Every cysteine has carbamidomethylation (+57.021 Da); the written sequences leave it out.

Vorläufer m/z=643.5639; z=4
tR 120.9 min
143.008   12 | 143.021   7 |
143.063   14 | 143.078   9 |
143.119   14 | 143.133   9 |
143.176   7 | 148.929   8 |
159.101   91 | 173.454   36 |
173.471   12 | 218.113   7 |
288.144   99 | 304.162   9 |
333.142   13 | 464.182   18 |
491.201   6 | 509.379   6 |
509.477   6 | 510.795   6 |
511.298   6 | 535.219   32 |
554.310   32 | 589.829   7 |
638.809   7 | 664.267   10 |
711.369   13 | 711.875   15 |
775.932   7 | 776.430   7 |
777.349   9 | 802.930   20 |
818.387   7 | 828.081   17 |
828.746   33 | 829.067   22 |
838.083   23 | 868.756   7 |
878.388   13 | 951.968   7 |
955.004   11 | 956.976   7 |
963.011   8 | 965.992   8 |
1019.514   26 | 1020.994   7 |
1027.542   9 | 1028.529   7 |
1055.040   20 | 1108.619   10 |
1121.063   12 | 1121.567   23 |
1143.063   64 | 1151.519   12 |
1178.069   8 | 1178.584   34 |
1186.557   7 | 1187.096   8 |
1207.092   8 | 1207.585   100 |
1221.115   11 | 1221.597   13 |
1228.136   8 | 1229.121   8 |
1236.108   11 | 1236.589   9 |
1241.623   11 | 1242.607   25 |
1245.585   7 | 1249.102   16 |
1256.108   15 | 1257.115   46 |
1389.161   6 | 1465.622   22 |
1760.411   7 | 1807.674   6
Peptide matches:
  AEDMAELTCLNEASVLHNLRER (prob. 99%)
Modifications: only the fixed ones; Theoretical neutral mass: 2570.2217 Da; Mass error: +1.9 ppm; Intensity explained: 53%; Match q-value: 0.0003; Observed mass: 2570.226 Da; Residues the ladder does not order: C9-L10, N11-E12, V15-R20
Annotated peaks: z1 (159.101); c2 (218.113); z2 (288.144); y2 (304.162); c3 (333.142); c4 (464.182); z8²⁺ (510.795); z8²⁺ isotope (511.298); c5 (535.219); z9²⁺ (554.310); z10²⁺ (589.829); c6 (664.267); z12²⁺ (711.369); z12²⁺ isotope (711.875); c7 (777.349); c8 (878.388); z16²⁺ (955.004); z17²⁺ (1019.514); z18²⁺ (1055.040); z9+H (1108.619); c20²⁺ (1143.063); c10 (1151.519); z20²⁺ (1178.069); c21²⁺ (1207.585); z21²⁺ (1242.607); c13 (1465.622)

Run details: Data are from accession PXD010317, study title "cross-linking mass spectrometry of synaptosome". Sampled organism(s): Mus musculus. Cross-linking mass spectrometry with the MS-cleavable cross-linker DSSO was used to map protein-protein interactions and complex architecture in synaptosome and microsome fractions from mouse hippocampus and cerebellum. Each preparation was fractionated by strong cation exchange and the later, higher-charged fractions were analysed by LC-MS. Experimental condition: run type: fraction series; strain: C57BL/6; material: cerebellum; extract: synaptosome fraction; treatment: DSSO cross-linking; fraction: SCX fraction 18. The peptides come from proteins digested with trypsin. Instrument used: LTQ Orbitrap Elite. Fragmentation used: ETD.